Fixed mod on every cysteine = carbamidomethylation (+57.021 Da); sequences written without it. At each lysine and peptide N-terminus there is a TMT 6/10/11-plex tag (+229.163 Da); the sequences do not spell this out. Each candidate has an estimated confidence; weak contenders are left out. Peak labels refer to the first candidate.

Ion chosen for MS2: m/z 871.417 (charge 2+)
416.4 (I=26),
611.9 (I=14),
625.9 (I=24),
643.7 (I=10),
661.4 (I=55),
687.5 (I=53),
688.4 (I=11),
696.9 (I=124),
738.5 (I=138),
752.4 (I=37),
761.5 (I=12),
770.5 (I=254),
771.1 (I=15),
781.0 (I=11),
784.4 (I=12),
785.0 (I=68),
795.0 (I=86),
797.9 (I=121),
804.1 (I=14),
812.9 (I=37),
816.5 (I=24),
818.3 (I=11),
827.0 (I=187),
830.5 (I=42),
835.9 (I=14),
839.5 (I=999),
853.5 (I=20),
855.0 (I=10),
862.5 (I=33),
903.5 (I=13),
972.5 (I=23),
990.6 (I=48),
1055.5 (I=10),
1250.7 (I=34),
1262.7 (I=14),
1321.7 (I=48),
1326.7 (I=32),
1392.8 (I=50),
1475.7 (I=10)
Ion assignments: 752.4 y7; 839.5 y8 +S; 1326.7 y12; 416.4 b2 +AD; 687.5 b4 +RD; 816.5 b5 +E; 903.5 b6 +S; 990.6 b7 +S; 1250.7 b9 +PY; 625.9 b9++; 1321.7 b10 +A; 661.4 b10++; 1392.8 b11 +A; 696.9 b11++; 770.5 b12++ +M[+15.9949]; 827.0 b13++ +L; 972.5 b7-H2O; 862.5 p-H2O++; 688.4 b4 isotope
Likeliest peptide: ADRDESSPYAAM[+15.9949]LA (prob. 99%)
Modified residues: oxidation on M12 | Calculated monoisotopic mass: 1740.8192 Da | Intensity explained: 76% | Bonds covered: 10 of 13 | Protein: Small ribosomal subunit protein uS11 (RPS14, P62263) | Precursor neutral mass: 1740.819 Da | Peptide ends: one end was not made by the enzyme

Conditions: Species of origin: Homo sapiens. The sample: run type: fraction series; strain: Jurkat; material: cells; health: T-cell acute lymphoblastic leukemia cell line; time: 4 hours; tmt channels: vehicle (DMSO) x3, ALV1 1 µM, ALV2 1 µM; fraction: 12. Cleaved with trypsin. Instrument: Orbitrap Fusion Lumos; fragmentation: CID. Fragment m/z values are accurate only to about 0.5.